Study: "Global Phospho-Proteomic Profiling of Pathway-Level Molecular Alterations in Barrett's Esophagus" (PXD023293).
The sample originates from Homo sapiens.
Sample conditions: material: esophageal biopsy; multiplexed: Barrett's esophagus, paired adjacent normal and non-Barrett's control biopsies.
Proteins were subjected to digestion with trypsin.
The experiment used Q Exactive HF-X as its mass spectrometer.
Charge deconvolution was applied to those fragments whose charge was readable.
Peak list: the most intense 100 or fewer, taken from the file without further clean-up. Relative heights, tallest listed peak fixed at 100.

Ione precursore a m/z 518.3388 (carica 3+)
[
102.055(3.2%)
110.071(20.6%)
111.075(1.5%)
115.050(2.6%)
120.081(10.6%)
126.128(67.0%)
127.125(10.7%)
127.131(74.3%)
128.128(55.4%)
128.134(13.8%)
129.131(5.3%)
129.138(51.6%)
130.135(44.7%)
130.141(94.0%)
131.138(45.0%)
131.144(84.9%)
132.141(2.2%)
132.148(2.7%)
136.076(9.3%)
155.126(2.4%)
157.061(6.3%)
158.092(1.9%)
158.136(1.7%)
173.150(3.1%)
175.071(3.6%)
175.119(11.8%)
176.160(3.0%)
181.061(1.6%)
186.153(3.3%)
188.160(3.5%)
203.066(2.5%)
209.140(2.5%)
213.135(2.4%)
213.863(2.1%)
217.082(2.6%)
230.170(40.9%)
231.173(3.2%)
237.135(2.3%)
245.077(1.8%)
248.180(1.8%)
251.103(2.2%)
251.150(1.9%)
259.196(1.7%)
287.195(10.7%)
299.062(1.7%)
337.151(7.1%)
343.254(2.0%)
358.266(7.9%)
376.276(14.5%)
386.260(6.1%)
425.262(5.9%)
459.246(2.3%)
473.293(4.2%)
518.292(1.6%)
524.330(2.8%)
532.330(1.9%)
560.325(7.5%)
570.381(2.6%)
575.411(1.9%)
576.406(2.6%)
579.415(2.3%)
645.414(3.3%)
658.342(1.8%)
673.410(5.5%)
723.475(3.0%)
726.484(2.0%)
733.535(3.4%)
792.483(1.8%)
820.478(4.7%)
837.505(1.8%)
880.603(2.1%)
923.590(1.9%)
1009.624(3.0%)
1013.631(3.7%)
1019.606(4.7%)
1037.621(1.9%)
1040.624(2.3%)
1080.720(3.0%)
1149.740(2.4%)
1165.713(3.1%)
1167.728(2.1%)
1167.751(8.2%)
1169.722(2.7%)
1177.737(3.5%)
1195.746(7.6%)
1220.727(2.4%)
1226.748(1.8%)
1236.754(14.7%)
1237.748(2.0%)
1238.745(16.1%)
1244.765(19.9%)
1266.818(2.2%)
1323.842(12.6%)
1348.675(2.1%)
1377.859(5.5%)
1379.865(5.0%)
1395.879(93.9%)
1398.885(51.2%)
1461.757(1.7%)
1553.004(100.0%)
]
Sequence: [TMT6plex]-GVSSLFK[TMT6plex]K[TMT6plex]
Conf.: almost certain
Also possible: none
Modified residues: a TMT 6/10/11-plex tag on the N-terminus, a TMT 6/10/11-plex tag on K7 and a TMT 6/10/11-plex tag on K8; Formula: C64[13C]12H128N13[15N]3O17; Calculated monoisotopic mass: 1551.9957 Da; Precursor mass error: -0.7 ppm; Share of listed intensity explained: 66%; Backbone bonds with an ion: 7 of 7; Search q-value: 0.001; Stretches of unproven order: none
Peak identities: 376.28 (y1) | 733.54 (y2) | 880.60 (y3) | 1080.72 (y5) | 1167.75 (y6) | 1266.82 (y7) | 287.20 (b1) | 386.26 (b2) | 473.29 (b3) | 560.33 (b4) | 673.41 (b5) | 820.48 (b6) | 1177.74 (b7) | 1149.74 (y6-H2O) | 259.20 (a1) | 358.27 (a2) | 532.33 (a4) | 645.41 (a5) | 792.48 (a6) | 1553.00 (p) | 120.08 (imm(F)) | 230.17 (cleaved tag) | 126.13 (reporter ion) | 127.13 (reporter ion) | 127.13 (reporter ion) | 128.13 (reporter ion) | 128.13 (reporter ion) | 129.13 (reporter ion) | 129.14 (reporter ion) | 130.14 (reporter ion) | 130.14 (reporter ion) | 131.14 (reporter ion) | 131.14 (reporter ion) | 132.14 (reporter ion iso1) | 132.15 (reporter ion iso1) | 231.17 (cleaved tag iso1)